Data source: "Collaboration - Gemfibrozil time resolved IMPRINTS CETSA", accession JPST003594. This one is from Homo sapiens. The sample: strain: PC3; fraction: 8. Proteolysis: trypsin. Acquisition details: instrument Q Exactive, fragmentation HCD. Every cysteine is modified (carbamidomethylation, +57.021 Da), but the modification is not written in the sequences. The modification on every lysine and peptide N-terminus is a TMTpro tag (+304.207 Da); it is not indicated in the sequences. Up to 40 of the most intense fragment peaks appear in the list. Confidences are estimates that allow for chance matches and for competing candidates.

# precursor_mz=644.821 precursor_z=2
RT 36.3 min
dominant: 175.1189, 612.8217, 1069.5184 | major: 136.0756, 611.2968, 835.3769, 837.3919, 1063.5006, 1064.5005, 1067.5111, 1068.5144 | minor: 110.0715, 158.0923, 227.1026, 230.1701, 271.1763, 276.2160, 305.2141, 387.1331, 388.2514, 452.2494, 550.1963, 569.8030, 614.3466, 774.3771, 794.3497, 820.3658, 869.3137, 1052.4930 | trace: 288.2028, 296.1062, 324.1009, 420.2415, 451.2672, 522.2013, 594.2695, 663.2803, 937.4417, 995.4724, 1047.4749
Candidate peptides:
  M(ox)PECYIR (confidence 99%)
Theoretical neutral mass: 1287.6276 Da | Share of listed intensity explained: 49% | Residues the ladder does not order: P2-E3
What each peak is:
mz,ion
136.0756,immonium Y
158.0923,y1-NH3+
175.1189,y1+
271.1763,y2-NH3+
288.2028,y2+
305.2141,whole tag
387.1331,int. PEC
451.2672,y3+
452.2494,b1+
550.1963,int. PECY
594.2695,y4-NH3+
611.2968,y4+
612.8217,precursor-CH4SO++
614.3466,b3-CH4SO+
663.2803,int. PECYI
774.3771,b4-CH4SO+
820.3658,b4-H2O+
837.3919,y6+
937.4417,b5-CH4SO+